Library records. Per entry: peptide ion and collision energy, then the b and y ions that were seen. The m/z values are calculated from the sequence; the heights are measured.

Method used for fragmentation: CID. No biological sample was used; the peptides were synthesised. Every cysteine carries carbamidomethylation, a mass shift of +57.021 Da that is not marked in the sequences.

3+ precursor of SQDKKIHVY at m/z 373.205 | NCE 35
182.081[21.0] y1+
216.098[11.0] b2+
281.150[12.0] y2+
330.197[2.0] y5++
331.125[39.0] b3+
394.245[100.0] y6++
418.208[2.0] y3+
419.233[42.0] b7++
451.758[13.0] y7++
468.767[72.0] b8++
515.788[2.0] y8++
531.293[3.0] y4+
659.388[3.0] y5+

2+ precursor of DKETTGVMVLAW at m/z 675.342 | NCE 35
205.097[19.0] y1+
244.129[2.0] b2+
276.134[27.0] y2+
373.172[3.0] b3+
389.218[18.0] y3+
474.219[8.0] b4+
481.237[3.0] b9++
488.287[16.0] y4+
537.779[7.0] b10++
573.297[30.0] b11++
575.267[13.0] b5+
617.829[3.0] y11++
619.327[79.0] y5+
632.289[5.0] b6+
718.396[4.0] y6+
731.357[100.0] b7+
775.417[11.0] y7+
862.398[27.0] b8+
876.465[11.0] y8+
961.466[52.0] b9+
977.512[3.0] y9+
1074.550[58.0] b10+
1106.555[5.0] y10+
1145.587[86.0] b11+

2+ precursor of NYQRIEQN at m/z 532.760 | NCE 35
261.119[35.0] y2+
278.114[27.0] b2+
338.182[1.0] b5++
390.162[29.0] y3+
394.206[1.0] y6++
402.704[4.0] b6++
406.172[13.0] b3+
466.733[100.0] b7++
475.738[28.0] y7++
503.246[20.0] y4+
562.273[21.0] b4+
659.347[30.0] y5+
675.357[72.0] b5+
787.406[87.0] y6+
804.400[84.0] b6+
932.458[58.0] b7+

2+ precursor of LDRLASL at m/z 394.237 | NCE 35
132.102[17.0] y1+
219.134[42.0] y2+
229.118[5.0] b2+
290.171[3.0] y3+
328.690[11.0] b6++
337.695[2.0] y6++
385.219[100.0] b3+
403.255[1.0] y4+
498.303[8.0] b4+
559.356[11.0] y5+
569.341[64.0] b5+
656.373[50.0] b6+
674.383[12.0] y6+

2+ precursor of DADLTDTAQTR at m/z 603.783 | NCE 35
175.119[1.0] y1+
187.071[4.0] b2+
276.167[12.0] y2+
302.098[36.0] b3+
396.696[2.0] y7++
404.225[19.0] y3+
415.182[28.0] b4+
453.238[2.0] y8++
475.262[18.0] y4+
510.751[14.0] y9++
516.230[29.0] b5+
546.270[2.0] y10++
576.310[18.0] y5+
631.257[8.0] b6+
691.337[60.0] y6+
732.305[13.0] b7+
792.385[100.0] y7+
803.342[16.0] b8+
905.469[16.0] y8+
931.400[13.0] b9+
1020.496[8.0] y9+
1032.448[5.0] b10+

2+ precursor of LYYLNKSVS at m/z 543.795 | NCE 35
205.118[4.0] y2+
277.155[39.0] b2+
398.224[3.0] b6++
405.721[7.0] y7++
420.245[6.0] y4+
440.218[24.0] b3+
441.740[17.0] b7++
487.253[19.0] y8++
491.274[36.0] b8++
534.288[55.0] y5+
553.302[4.0] b4+
647.372[27.0] y6+
667.345[4.0] b5+
795.440[6.0] b6+
810.436[100.0] y7+
882.472[26.0] b7+
973.499[3.0] y8+
981.540[30.0] b8+

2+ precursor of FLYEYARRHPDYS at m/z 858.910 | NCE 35
481.193[2.0] y4+
550.288[2.0] b8++
582.781[4.0] y9++
618.817[4.0] b9++
667.344[2.0] b10++
716.329[9.0] b5+
724.857[100.0] b11++
774.353[2.0] y6+
785.376[1.0] y12++
806.389[6.0] b12++
943.467[2.0] b7+
1099.568[4.0] b8+

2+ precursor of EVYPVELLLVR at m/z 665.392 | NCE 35
229.118[7.0] b2+
274.187[11.0] y2+
387.271[23.0] y3+
392.182[8.0] b3+
469.805[100.0] y8++
489.234[1.0] b4+
500.355[22.0] y4+
551.337[83.0] y9++
588.303[1.0] b5+
613.440[17.0] y5+
742.482[28.0] y6+
830.429[2.0] b7+
841.551[5.0] y7+
938.603[72.0] y8+
943.513[3.0] b8+
1056.598[2.0] b9+
1101.667[18.0] y9+
1155.666[1.0] b10+

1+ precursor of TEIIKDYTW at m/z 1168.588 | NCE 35
344.182[8.0] b3+
457.266[16.0] b4+
585.361[9.0] b5+
700.388[39.0] b6+
712.330[46.0] y5+
825.414[26.0] y6+
863.451[77.0] b7+
938.498[18.0] y7+
964.499[100.0] b8+

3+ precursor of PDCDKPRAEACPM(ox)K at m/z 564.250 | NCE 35
213.087[11.8] b2+
373.118[11.8] b3+
391.201[11.8] y3+
488.145[52.9] b4+
535.240[17.7] b9++
538.255[52.9] y9++
570.759[35.3] b10++
602.302[100.0] y10++
616.240[11.8] b5+
622.269[5.9] y5+
650.774[35.3] b11++
659.816[29.4] y11++
699.300[5.9] b12++
739.831[52.9] y12++
751.311[17.7] y6+
772.818[35.3] b13++
797.345[70.6] y13++

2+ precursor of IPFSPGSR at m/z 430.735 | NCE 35
208.616[2.0] y4++
211.144[6.0] b2+
319.172[1.0] y3+
325.666[3.0] y6++
358.213[3.0] b3+
374.193[100.0] y7++
416.225[10.0] y4+
445.245[2.0] b4+
503.257[8.0] y5+
650.326[24.0] y6+
747.378[7.0] y7+